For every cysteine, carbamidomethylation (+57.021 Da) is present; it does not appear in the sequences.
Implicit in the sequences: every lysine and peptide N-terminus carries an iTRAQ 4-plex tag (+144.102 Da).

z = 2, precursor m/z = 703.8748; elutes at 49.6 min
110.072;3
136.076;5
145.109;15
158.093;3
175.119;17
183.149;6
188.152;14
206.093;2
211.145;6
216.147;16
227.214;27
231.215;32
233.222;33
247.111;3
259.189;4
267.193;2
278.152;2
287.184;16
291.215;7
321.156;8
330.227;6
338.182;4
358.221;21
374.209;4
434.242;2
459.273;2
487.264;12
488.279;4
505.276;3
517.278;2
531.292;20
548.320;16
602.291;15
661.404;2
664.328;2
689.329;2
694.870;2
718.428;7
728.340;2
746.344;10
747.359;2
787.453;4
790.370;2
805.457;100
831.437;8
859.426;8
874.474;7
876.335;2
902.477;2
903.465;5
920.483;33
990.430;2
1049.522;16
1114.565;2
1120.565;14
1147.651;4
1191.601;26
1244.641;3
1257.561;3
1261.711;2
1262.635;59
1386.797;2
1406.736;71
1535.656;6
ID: AAAEDSGLPLYR
Certainty: confident
Elemental formula: C59[13C]3H99N16[15N]O20; Cleavages seen: 10 of 11; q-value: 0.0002
Interpreted peaks: y7 at 805.457, prec at 1406.736, y8 at 920.483, y11 at 1191.601, b3 at 358.221, y4-NH3 at 531.292, y1 at 175.119, y9 at 1049.522, y4 at 548.320, b2 at 287.184, b1 at 216.147, b5 at 602.291, whole tag at 145.109, y10 at 1120.565, a1 at 188.152, b4 at 487.264, b7 at 746.344, a8 at 831.437, b8 at 859.426, y2-NH3 at 321.156, y6 at 718.428, int(LP) at 211.145, int(LP-CO) at 183.149, a3 at 330.227, immonium Y at 136.076, y8-NH3 at 903.465, a2 at 259.189, y2 at 338.182, y7-H2O at 787.453, int(PLY) at 374.209, y1-NH3 at 158.093, prec-H2O++ at 694.870, b6 at 689.329, y8-H2O at 902.477, y5 at 661.404, b7-H2O at 728.340, y3-NH3 at 434.242

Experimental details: The sample originates from Neisseria gonorrhoeae. Digested with trypsin. The mass spectrometer was Q Exactive.